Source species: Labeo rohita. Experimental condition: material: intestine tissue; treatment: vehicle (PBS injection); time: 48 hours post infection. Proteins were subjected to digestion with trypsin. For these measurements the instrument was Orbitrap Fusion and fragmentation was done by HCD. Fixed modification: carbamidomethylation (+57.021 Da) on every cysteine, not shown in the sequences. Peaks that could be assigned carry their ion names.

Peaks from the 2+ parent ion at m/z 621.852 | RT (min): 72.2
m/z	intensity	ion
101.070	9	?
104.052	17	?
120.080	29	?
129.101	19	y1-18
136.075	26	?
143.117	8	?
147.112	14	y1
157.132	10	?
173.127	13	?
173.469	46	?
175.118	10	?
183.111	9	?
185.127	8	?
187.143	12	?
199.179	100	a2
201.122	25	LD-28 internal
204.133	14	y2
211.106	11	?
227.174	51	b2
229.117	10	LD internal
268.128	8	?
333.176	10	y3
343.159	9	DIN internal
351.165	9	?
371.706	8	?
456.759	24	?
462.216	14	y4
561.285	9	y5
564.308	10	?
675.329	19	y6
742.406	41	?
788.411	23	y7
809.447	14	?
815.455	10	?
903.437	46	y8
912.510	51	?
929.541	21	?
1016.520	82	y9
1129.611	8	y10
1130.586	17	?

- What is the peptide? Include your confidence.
  LLLDINVEEGK, confident

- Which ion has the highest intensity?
  What appears at m/z 199.179 is a2, namely the first 2 residues (LL), charge 1+, minus CO.

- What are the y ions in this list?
  y1, y2, y3, y4, y5, y6, y7, y8, y9 and y10.

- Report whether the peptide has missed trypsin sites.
  None were missed.

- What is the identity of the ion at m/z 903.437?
  The ion observed at m/z 903.437 is y8. It represents the last 8 residues (DINVEEGK), charge 1+.